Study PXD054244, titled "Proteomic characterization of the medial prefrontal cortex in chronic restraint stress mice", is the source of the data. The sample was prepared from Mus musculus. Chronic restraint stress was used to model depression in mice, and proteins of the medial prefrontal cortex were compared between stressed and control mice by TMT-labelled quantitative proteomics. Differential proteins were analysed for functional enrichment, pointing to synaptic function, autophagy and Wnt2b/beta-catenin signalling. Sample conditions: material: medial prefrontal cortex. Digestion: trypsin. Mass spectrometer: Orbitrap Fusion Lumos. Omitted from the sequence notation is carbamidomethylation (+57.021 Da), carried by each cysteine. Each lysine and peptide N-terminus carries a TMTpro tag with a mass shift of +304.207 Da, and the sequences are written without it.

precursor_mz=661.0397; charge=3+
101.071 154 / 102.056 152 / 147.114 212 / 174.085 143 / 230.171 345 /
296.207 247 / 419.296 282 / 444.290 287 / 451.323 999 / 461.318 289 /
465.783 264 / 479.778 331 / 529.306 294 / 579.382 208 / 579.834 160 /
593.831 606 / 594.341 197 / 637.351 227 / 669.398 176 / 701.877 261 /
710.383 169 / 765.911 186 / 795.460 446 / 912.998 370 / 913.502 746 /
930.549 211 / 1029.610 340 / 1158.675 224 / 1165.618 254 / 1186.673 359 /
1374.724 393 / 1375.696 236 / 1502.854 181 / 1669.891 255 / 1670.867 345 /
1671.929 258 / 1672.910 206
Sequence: RPQANSVESEQK (prob. 0.99)
Monoisotopic mass: 1980.0885 Da
Error: +4.4 ppm
Explained intensity: 43%
Bond coverage: 7 of 11
Protein's organism: Mus musculus
Labelled peaks: imm Q (101.071) | imm E (102.056) | y1 (451.323) | b1 (461.318) | b6²⁺ (479.778) | b7²⁺ (529.306) | y2 (579.382) | b8²⁺ (593.831) | b9²⁺ (637.351) | b3-NH3 (669.398) | b10²⁺ (701.877) | b11²⁺ (765.911) | y4 (795.460) | b8 (1186.673)